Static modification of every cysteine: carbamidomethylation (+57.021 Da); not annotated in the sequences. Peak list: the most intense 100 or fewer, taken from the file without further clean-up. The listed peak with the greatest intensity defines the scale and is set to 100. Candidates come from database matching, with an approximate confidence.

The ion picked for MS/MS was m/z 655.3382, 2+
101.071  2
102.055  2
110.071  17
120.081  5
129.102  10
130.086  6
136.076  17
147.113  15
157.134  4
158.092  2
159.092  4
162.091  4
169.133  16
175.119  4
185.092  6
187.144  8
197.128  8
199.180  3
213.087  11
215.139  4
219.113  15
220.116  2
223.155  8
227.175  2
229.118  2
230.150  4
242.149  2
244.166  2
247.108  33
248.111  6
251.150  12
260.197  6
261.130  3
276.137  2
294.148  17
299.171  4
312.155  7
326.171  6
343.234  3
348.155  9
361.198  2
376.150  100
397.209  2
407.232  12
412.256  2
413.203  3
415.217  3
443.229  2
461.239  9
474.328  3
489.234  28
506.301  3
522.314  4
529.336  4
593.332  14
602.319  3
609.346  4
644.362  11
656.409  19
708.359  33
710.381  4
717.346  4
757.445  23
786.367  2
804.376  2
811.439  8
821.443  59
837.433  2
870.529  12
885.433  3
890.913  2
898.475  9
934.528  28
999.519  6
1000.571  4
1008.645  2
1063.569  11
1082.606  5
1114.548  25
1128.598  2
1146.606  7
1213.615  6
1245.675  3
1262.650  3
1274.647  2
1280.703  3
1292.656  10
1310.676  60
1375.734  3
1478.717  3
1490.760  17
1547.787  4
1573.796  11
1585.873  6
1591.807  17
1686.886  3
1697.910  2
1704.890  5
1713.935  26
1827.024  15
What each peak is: -
Possible sequences: unassigned
Measured neutral mass: 1308.662 Da

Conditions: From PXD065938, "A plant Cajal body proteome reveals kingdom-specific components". The sample originates from Nicotiana benthamiana. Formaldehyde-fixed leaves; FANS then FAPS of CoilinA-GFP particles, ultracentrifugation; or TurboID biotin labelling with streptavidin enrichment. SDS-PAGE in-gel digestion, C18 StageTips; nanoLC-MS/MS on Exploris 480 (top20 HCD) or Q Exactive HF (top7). Sample conditions: material: leaf nuclear fractions and isolated Cajal bodies; extract: fluorescence-activated sorted nuclei and particles, crosslink reversed; method: label-free, Orbitrap Exploris 480, top20 HCD; pooled peak list. Proteolysis was carried out with trypsin. Processing: isotope clusters collapsed and converted to charge 1; other peaks left as measured.